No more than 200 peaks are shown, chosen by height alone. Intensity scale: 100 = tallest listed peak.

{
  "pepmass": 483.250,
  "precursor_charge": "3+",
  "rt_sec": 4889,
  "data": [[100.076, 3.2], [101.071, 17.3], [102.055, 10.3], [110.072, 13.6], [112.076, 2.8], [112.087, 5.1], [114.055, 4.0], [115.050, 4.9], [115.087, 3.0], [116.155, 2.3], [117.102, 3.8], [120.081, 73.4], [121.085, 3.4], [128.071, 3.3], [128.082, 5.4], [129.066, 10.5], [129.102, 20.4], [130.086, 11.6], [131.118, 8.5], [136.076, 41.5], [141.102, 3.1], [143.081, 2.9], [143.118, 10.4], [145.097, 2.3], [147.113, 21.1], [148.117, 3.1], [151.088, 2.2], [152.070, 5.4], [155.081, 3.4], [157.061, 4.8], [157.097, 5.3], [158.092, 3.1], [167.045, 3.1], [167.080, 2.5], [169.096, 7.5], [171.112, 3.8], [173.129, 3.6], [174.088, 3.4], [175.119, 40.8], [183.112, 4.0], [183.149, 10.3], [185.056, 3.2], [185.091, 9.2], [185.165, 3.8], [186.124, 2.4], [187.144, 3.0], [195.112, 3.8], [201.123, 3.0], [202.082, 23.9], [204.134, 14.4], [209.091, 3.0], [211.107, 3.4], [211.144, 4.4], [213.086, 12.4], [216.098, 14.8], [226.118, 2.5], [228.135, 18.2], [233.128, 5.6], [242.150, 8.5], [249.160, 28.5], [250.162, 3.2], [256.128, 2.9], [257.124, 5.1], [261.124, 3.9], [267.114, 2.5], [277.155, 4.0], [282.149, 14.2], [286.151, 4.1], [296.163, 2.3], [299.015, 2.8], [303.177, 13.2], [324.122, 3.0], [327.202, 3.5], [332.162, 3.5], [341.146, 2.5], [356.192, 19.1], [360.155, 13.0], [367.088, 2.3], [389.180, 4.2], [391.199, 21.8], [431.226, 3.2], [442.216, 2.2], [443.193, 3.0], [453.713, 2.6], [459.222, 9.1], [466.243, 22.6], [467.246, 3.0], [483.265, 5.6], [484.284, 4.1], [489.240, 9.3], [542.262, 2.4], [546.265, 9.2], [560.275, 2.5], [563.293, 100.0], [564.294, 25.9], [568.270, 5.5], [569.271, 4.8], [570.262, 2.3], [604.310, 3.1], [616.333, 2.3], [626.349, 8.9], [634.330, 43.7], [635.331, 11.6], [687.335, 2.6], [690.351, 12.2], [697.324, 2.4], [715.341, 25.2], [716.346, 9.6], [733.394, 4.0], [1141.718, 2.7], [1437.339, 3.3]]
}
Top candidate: VQQPDFVAPYQR
Certainty: 99%
Monoisotopic mass: 1446.7256 Da
Intensity explained: 60%
Bonds covered: 9 of 11
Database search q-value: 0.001
Observed mass: 1446.728 Da
Labelled peaks: 101.071 [Q immonium] | 112.087 [R-NH3 immonium] | 120.081 [F immonium] | 121.085 [F immonium isotope] | 136.076 [Y immonium] | 141.102 [int AP-CO] | 143.118 [int VA-CO] | 158.092 [y1-NH3] | 169.096 [int AP] | 171.112 [int VA] | 175.119 [y1] | 185.091 [int PD-CO] | 211.107 [b2-NH3] | 213.086 [int PD] | 226.118 [int QP] | 228.135 [b2] | 233.128 [int PY-CO] | 257.124 [int QQ] | 261.124 [int PY] | 282.149 [y4++] | 286.151 [y2-NH3] | 303.177 [y2] | 332.162 [int APY] | 341.146 [int QPD] | 356.192 [b3] | 360.155 [int PDF] | 389.180 [int PYQ] | 431.226 [int VAPY] | 459.222 [int PDFV] | 466.243 [y3] | 467.246 [y3 isotope] | 489.240 [y8-H2O++] | 546.265 [y4-NH3] | 563.293 [y4] | 564.294 [y4 isotope] | 568.270 [b5] | 634.330 [y5] | 635.331 [y5 isotope] | 697.324 [b6-H2O] | 715.341 [b6] | 716.346 [b6 isotope] | 733.394 [y6]

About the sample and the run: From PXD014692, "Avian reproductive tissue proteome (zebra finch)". Sample from Taeniopygia guttata. Sample conditions: run type: fraction series; extract: RIPA buffer protein extract, SDS-PAGE in-gel tryptic digest. Digested with trypsin. Recorded with HCD fragmentation (instrument: Q Exactive).